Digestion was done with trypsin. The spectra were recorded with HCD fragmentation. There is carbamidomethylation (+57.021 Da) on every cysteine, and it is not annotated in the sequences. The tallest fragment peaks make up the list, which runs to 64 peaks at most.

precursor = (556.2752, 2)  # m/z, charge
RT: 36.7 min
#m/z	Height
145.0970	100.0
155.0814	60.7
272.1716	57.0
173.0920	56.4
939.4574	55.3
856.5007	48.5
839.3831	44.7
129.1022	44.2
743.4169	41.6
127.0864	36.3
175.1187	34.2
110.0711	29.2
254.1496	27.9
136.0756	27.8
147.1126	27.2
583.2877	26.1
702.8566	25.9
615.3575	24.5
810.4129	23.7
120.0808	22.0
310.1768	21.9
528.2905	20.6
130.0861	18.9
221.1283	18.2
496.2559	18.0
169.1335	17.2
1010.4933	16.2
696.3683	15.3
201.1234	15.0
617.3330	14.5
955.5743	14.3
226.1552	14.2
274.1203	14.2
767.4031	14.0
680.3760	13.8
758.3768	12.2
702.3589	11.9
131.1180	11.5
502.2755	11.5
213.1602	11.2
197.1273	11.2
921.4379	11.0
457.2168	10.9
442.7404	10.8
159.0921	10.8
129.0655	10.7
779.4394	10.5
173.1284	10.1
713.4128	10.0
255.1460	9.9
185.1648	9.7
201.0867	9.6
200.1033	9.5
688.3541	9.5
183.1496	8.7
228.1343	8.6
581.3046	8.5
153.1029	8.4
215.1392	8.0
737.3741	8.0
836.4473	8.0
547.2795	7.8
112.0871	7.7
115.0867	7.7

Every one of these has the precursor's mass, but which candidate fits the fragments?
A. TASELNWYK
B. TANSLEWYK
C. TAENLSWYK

C.

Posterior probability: 99%
Ions assigned: 147.1126 y1, 310.1768 y2, 496.2559 y3, 583.2877 y4, 696.3683 y5, 810.4129 y6, 939.4574 y7, 1010.4933 y8, 173.0920 b2, 129.1022 y1-H2O, 130.0861 y1-NH3, 921.4379 y7-H2O, 155.0814 b2-H2O, 145.0970 a2, 136.0756 imm(Y), 159.0921 imm(W)